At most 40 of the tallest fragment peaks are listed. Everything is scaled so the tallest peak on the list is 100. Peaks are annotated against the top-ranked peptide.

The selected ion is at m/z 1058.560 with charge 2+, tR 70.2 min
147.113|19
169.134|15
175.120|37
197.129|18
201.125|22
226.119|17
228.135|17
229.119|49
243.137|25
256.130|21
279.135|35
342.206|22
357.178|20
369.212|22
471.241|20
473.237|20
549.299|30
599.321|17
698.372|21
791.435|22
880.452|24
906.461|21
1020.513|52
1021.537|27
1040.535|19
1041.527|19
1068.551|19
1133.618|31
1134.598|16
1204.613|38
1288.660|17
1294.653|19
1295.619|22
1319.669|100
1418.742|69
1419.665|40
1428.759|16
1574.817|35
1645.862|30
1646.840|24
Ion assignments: y1+ 175.120 | y6+ 791.435 | y7+ 906.461 | y8+ 1020.513 | y9+ 1133.618 | y10+ 1204.613 | y11+ 1319.669 | y12+ 1418.742 | y13+ 1574.817 | y14+ 1645.862 | b2+ 229.119 | b3+ 342.206 | b4+ 471.241 | b6+ 698.372 | a2+ 201.125 | int(AK(+27.99)) 228.135 | int(EL) 243.137 | int(EAK(+27.99)) 357.178
Top candidate: VELEAK(+27.99)VDALNDEINFLR (90%)
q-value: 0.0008
Protein: Keratin, type II cytoskeletal 7 (KRT7, P08729)
Position in protein: 209-226
Precursor neutral mass: 2115.105 Da

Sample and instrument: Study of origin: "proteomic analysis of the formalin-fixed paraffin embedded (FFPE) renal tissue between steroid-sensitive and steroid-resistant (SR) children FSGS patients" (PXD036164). This sample is of Homo sapiens origin. Sample details: material: kidney biopsy, formalin-fixed paraffin-embedded; clinical group: focal segmental glomerulosclerosis (children). Cleavage enzyme: trypsin. Spectra were acquired by HCD fragmentation; the instrument was Q Exactive HF.